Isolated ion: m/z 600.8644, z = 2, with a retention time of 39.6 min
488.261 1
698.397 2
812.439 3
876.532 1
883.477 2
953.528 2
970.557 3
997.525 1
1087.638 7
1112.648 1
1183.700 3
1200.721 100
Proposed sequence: APRTIFQRVL (tentative)
Peak labels:
1200.72 → prec
970.56 → b8
953.53 → b8-NH3
876.53 → y7
1112.65 → y9-NH3
Likely also present: RPYAPINANAI, charge 2, m/z 600.33; its peaks: b4 488.26, b6 698.40, b7 812.44, b8 883.48, b9 997.53

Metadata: Sample from Homo sapiens. Conditions of this sample: strain: C1R.B*07:02; material: B-lymphoblastoid cells; genotype: transfected with HLA-B*07:02; treatment: uninfected; extract: HLA class I peptides immunopurified with W6/32 antibody; fraction: pool 5. A protease was not used on the sample before the peptides were measured. Run on Q Exactive.